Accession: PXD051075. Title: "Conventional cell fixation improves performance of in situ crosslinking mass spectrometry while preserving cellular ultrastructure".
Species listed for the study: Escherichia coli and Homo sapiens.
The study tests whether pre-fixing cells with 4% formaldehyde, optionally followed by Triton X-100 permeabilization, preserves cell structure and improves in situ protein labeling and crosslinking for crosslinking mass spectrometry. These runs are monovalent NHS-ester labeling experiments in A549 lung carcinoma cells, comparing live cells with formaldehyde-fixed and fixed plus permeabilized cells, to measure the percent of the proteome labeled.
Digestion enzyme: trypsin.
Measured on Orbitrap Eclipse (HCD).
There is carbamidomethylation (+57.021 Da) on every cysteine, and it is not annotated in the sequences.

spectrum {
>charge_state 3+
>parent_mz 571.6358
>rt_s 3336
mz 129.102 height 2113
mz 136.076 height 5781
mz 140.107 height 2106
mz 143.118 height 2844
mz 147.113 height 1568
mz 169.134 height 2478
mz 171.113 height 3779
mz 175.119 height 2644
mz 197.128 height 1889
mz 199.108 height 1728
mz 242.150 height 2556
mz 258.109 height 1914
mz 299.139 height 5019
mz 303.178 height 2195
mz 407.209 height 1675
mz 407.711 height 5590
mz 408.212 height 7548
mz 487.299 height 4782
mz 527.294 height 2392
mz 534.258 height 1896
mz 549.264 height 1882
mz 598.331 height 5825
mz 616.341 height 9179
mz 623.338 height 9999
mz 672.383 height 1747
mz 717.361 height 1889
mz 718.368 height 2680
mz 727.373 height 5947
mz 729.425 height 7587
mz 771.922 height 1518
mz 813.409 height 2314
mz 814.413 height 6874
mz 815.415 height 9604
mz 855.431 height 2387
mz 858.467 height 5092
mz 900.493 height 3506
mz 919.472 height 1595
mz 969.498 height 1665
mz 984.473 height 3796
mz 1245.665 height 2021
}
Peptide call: QRELAEQELEK[+56.0262]QR, 90%
Modifications: propionylation on K11 | Calculated monoisotopic mass: 1711.8853 Da | Precursor mass error: +0.2 ppm | Matched intensity: 36% | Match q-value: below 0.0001 | From protein: Plectin (PLEC, Q15149) | Precursor neutral mass: 1711.886 Da | Stretches of unproven order: Q1-L4
Interpreted peaks: 175.119 [y1] | 303.178 [y2] | 487.299 [y3] | 616.341 [y4] | 729.425 [y5] | 858.467 [y6] | 527.294 [b4] | 598.331 [b5] | 727.373 [b6] | 855.431 [b7] | 984.473 [b8] | 969.498 [y7-NH3]